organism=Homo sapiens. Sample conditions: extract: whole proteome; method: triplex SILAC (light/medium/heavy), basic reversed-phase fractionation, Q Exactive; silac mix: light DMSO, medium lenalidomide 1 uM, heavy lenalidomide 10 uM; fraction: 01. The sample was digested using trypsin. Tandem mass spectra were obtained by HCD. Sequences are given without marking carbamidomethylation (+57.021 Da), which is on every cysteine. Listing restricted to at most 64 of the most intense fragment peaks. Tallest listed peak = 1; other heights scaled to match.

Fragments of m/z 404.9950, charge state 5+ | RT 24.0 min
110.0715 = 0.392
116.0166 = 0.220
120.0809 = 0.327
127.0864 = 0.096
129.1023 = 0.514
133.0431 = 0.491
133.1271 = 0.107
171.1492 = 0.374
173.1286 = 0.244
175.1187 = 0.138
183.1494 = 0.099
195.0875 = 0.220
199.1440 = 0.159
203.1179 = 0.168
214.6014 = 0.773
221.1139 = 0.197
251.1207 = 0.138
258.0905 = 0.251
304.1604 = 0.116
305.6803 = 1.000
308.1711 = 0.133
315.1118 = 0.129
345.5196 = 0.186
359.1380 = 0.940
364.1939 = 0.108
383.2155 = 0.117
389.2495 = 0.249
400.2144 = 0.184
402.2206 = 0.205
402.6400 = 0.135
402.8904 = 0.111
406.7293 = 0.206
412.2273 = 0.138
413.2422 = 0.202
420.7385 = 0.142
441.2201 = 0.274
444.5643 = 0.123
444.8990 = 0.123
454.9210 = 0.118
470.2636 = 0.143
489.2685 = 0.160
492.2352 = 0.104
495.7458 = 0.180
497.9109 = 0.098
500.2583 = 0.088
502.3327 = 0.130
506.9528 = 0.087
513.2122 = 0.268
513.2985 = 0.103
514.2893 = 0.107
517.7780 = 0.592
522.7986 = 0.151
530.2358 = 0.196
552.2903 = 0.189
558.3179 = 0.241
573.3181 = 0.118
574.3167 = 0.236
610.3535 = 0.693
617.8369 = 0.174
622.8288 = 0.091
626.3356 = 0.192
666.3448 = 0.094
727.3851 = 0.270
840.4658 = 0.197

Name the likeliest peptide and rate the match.
1. CPTPGCNSLGHLTGKHER (99%)

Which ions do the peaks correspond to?
b3 359.1380, y9++ 517.7780, a1 133.0431, imm. H 110.0715, y3 441.2201, y6 727.3851, b5 513.2122, b2 258.0905, y10++ 574.3167, y7 840.4658, y3++ 221.1139, y5 626.3356, y4-NH3 552.2903, y9+++ 345.5196, y11++ 617.8369, y8++ 489.2685, y7++ 420.7385, y11+++ 412.2273, y1 175.1187, internal LGH 308.1711, internal PGC 315.1118, y10+++ 383.2155, y2 304.1604, y6++ 364.1939, y12-NH3++ 666.3448

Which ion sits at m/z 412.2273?
It is y11+++ at m/z 412.2273: the last 11 residues (SLGHLTGKHER), charge 3+.

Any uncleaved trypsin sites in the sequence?
After K15; 1 in total.

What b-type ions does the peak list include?
b2, b3 and b5.